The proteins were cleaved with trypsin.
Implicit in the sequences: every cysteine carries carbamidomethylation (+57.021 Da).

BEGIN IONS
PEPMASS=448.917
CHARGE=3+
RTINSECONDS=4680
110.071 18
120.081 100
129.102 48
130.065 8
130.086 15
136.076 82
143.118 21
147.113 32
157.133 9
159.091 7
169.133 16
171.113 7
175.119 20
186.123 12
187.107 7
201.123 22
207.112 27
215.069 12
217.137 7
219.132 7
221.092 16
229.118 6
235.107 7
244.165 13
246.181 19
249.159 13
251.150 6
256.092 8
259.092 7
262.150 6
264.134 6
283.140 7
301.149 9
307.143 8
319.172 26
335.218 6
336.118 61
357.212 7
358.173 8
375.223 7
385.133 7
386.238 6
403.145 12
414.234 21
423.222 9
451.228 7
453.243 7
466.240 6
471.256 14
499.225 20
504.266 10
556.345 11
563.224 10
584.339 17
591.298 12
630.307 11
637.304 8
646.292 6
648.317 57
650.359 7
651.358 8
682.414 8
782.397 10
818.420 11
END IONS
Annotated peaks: 147.113 (y1 +K), 246.181 (y2 +V), 375.223 (y3 +E), 504.266 (y4 +E), 591.298 (y5 +S), 648.317 (y6 +G), 818.420 (y8 +GL), 186.123 (b2 +GK), 301.149 (b3 +D), 414.234 (b4 +I), 584.339 (b6 +IG), 129.102 (y1-H2O), 130.086 (y1-NH3), 357.212 (y3-H2O), 630.307 (y6-H2O), 283.140 (b3-H2O), 386.238 (a4), 556.345 (a6), 403.145 (int(GSEE))
Interpretation: GKDIIGLGSEEVK, probability 99%
Modifications: none | Elemental formula: C58H101N15O21 | Calculated mass: 1343.7296 Da | Explained intensity: 32% | Measured neutral mass: 1343.729 Da | Stretches of unproven order: G1-K2